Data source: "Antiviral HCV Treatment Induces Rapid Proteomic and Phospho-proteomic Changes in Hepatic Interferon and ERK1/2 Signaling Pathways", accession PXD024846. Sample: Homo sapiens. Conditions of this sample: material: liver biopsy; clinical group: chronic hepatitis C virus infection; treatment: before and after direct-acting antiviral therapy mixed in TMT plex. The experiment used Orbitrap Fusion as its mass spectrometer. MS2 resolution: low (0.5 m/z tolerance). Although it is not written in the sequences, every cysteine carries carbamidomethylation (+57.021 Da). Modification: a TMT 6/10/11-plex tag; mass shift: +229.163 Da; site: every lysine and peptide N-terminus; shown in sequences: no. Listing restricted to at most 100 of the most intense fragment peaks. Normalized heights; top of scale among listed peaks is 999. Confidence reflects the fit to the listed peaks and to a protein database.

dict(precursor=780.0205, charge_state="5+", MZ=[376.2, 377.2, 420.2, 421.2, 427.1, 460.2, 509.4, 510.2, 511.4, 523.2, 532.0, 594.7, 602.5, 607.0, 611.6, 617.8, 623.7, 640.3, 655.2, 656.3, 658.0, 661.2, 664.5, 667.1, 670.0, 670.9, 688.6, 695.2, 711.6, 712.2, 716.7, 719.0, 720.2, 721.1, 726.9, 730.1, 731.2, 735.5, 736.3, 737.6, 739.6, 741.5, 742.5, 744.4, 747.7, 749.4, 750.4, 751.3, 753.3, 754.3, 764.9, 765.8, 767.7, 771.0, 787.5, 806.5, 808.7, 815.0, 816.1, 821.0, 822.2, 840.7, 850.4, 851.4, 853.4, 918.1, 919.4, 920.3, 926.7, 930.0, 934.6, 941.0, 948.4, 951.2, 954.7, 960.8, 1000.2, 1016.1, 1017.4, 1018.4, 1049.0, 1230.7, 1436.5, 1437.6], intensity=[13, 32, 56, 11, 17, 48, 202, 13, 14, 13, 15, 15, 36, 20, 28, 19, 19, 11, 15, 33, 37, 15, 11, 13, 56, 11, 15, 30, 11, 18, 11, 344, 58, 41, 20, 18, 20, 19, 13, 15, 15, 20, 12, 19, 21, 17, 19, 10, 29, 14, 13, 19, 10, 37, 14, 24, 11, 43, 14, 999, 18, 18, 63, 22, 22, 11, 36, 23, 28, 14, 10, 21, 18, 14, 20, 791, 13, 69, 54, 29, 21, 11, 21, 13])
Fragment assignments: y6 at 656.3, y7 at 753.3, y7++ at 377.2, y9 at 1017.4, y13 at 1436.5, y13++ at 719.0, y15++ at 941.0, y17++ at 1049.0, b10++ at 658.0, b13++ at 806.5, b19+++ at 821.0, b23+++ at 960.8, y9-H3PO4 at 919.4, y9-H3PO4++ at 460.2, y9++ or b3-H2O at 509.4, y7 13C at 754.3, y9 13C at 1018.4, y13 13C at 1437.6
Putative peptide: TVPLFPHPPVPSLSTSESKPPPQPS[Phospho]PPTSPVR
Match probability: 80%
Also possible: TVPLFPHPPVPSLSTSESKPPPQPSPPTS[Phospho]PVR (prob. 15%)
Measured neutral mass: 3895.066 Da